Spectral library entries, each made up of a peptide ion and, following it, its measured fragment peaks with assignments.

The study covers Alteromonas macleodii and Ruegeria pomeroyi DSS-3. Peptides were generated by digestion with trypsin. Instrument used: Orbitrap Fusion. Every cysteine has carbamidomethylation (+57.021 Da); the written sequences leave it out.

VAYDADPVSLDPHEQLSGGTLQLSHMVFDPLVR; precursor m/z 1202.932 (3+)
169.133 43 int. PV-CO
171.112 63 b2
175.118 93 y1
197.128 42 int. PV
235.117 47 int. PH
279.097 72 int. YD
284.159 24 int. PVS
286.139 28
302.098 25 int. DAD
334.177 25 b3
350.133 83 int. AYD
357.176 33
364.161 22 int. PHE
421.171 39 int. AYDA
449.203 53 b4
465.161 109 int. YDAD
467.297 32 y4-NH3
472.203 26
484.323 999 y4
492.223 25 int. PHEQ
512.271 129 int. PVSLD
520.237 27 b5
536.196 47
557.297 22 y9^2
599.351 35 y5
605.304 28 int. PHEQL
635.266 95 b6
732.319 23 b7
746.416 61 y6
821.427 31
831.385 41 b8
845.487 75 y7
889.449 42
976.539 75 y8
985.513 24 y18^2
991.519 67
1113.585 54 y9
1114.580 59 y9 iso1
1146.542 51 b11
1148.558 25
1182.618 22 y21^2
1183.108 35
1183.591 33 y10-NH3
1200.615 95 y10
1222.630 50 y22-NH3^2
1231.143 285 y22^2
1245.123 25
1245.610 51
1288.655 27 y23^2
1289.147 49 y23^2 iso1
1313.696 48 y11
1388.717 47 y25^2
1441.761 30 y12
1478.256 26 y27-NH3^2
1486.761 116 y27^2
1545.253 22
1562.736 44
1563.167 33
1637.797 21
1769.922 28 y16
1856.975 40 y17
1977.954 109
2489.275 28
2490.208 30
Certainty: 99%

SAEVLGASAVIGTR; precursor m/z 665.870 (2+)
158.092 19 y1-NH3
159.076 352 b2
166.097 37
175.119 101 y1
183.112 52
185.164 34 int. VL-CO
195.088 37
198.086 20
201.087 54 int. AE
201.123 95 int. EV-CO
211.118 25
213.158 28 int. VL
215.139 21
217.081 36
229.118 88 int. EV
235.118 26
239.113 133
258.144 22 int. SAV
260.124 30 a3
262.084 19
269.124 26
270.108 30 b3-H2O
276.165 34 y2
287.134 25 int. GASA
288.118 660 b3
300.155 42 int. AEV
316.151 32
333.187 93 y3
341.181 26
356.182 32
359.192 98 a4
369.175 47 b4-H2O
386.202 28
387.186 232 b4
401.202 47
429.247 33 y4-NH3
446.273 79 y4
455.251 25
472.276 36 a5
482.264 29 b5-H2O
499.288 20
500.270 35 b5
533.267 23
539.280 18 b6-H2O
545.340 55 y5
547.322 40
608.840 23
616.382 76 y6
656.823 74
703.408 223 y7
730.384 34
774.445 149 y8
793.351 26
809.413 24
813.462 33 y9-H2O
814.449 19
831.466 999 y9
843.463 26
944.550 571 y10
995.495 24
1043.614 110 y11
1092.546 181
1172.659 25 y12
1203.579 35
Certainty: 99%

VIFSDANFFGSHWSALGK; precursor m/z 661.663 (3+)
157.134 44
159.077 48 int. SA
159.092 52 imm W
175.119 69
185.165 999 a2
186.087 67 int. AN
186.124 66 y2-H2O
187.072 43 int. DA
187.108 40 y2-NH3
201.124 37
203.066 62 int. SD
204.134 272 y2
207.113 83 int. FS-CO
213.160 346 b2
217.098 39 int. FS-H2O
232.140 84
233.165 64
234.124 34 int. NF-CO
235.107 83 int. FS
262.120 21 int. NF
274.104 58 int. SDA
301.112 70 int. DAN
317.219 104 y3
332.124 82 int. FSD-H2O
333.158 34 int. ANF
350.134 122 int. FSD
388.147 58 int. SDAN
388.256 56 y4
418.205 77
475.287 111 y5
488.747 47
490.195 57
505.238 157
518.187 33
535.218 75
545.291 61
576.275 231
619.322 38
637.261 47
679.397 64
689.361 177
711.351 50 y13^2
711.859 50 y13^2 iso1
739.349 60
760.397 136
769.375 59
798.429 62 y7
812.380 58 y15^2
885.462 43 y8
885.921 63 y16^2
886.419 131 y16^2 iso1
887.434 45
891.438 67
942.478 201 y9
976.486 183
1061.570 60
1071.542 22 y10-H2O
1089.556 340 y10
1091.573 114
1236.617 93 y11
1291.643 42
1350.666 58 y12
1351.648 64
1537.741 21
Certainty: 99%